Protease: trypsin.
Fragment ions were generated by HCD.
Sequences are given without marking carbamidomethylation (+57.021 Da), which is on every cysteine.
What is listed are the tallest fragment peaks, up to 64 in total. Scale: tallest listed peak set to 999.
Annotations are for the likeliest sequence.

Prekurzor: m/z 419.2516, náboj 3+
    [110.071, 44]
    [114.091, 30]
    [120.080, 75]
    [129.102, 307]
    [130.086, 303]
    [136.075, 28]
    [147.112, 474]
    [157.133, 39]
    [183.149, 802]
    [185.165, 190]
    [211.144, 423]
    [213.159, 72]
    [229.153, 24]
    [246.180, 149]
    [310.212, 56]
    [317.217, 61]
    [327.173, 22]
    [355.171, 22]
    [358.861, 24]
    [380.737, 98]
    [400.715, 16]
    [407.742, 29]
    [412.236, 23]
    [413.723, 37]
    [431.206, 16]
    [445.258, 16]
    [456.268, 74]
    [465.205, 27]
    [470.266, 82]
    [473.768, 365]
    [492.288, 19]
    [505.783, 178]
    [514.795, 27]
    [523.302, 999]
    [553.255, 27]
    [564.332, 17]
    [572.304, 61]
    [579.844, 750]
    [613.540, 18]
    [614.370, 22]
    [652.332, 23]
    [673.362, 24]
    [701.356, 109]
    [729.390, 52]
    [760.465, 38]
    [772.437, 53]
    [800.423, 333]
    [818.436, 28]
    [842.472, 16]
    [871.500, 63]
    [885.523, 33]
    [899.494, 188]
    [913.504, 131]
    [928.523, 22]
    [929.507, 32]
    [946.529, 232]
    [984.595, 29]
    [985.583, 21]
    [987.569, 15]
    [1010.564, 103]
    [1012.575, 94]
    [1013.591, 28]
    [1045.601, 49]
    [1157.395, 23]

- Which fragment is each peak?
  y10²⁺ = 523.302 | a2 = 183.149 | y11²⁺ = 579.844 | y1 = 147.112 | b2 = 211.144 | y9²⁺ = 473.768 | y1-H2O = 129.102 | y1-NH3 = 130.086 | y9 = 946.529 | LV-CO internal = 185.165 | b10²⁺ = 505.783 | y2 = 246.180 | b10 = 1010.564 | y7²⁺ = 380.737 | b9²⁺ = 470.266 | LV internal = 213.159 | y8-H2O = 871.500 | y3 = 317.217 | b3 = 310.212 | y10 = 1045.601 | y7 = 760.465 | b8²⁺ = 413.723 | y9-NH3 = 929.507 | y2-NH3 = 229.153 | y9-H2O = 928.523 | y8²⁺ = 445.258

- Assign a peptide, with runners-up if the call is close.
  1) PLVGESRSIAVK - very strong

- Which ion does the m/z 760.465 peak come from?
  m/z: 760.465 | Ion: y7 | Description: the last 7 residues (SRSIAVK), charge 1+

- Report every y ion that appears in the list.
  y1, y2, y3, y7, y8, y9, y10 and y11.

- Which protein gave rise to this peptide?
  Intermembrane lipid transfer protein VPS13C (VPS13C, Q709C8), residues 1574 to 1585.